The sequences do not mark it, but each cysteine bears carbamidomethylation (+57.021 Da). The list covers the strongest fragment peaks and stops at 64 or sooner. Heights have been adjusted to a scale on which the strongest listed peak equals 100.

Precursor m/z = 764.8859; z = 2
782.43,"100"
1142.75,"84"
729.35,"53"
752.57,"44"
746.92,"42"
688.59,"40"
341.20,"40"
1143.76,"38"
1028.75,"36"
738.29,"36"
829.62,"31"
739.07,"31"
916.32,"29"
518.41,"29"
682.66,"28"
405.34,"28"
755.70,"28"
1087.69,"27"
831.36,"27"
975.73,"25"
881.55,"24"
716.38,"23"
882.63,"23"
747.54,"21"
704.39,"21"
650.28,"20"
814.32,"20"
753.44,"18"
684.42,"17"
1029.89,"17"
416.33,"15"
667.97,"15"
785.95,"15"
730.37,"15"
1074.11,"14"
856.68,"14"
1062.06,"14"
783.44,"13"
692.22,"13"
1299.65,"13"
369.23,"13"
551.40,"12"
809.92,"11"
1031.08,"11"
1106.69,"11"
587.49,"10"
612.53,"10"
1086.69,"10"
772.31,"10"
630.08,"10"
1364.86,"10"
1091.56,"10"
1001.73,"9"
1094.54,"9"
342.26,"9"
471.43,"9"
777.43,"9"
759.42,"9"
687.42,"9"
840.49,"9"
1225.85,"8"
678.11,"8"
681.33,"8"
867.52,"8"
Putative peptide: ETGVNFVTYLTER (secure)
Mods: none
Monoisotopic mass: 1527.7569 Da
Error: +0.2 ppm
Explained intensity: 31%
Observed mass: 1527.757 Da
Stretches of unproven order: E1-V4, E12-R13
Ions assigned: b4-18 = 369.23 | y3 = 405.34 | y4 = 518.41 | y5 = 681.33 | b7 = 747.54 | y6 = 782.43 | y6 iso1 = 783.44 | y7 = 881.55 | y8 = 1028.75 | y8 iso1 = 1029.89 | b10-18 = 1106.69 | y9 = 1142.75 | y9 iso1 = 1143.76 | b11 = 1225.85

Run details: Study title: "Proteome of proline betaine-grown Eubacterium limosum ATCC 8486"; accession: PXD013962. Origin (species): Eubacterium limosum. Experimental condition: strain: ATCC 8486; material: cells; medium: defined medium with 50 mM proline betaine; treatment: growth substrate proline betaine. The proteins were cleaved with trypsin. The instrument used was Orbitrap Fusion. MS2 resolution: low (0.5 m/z tolerance).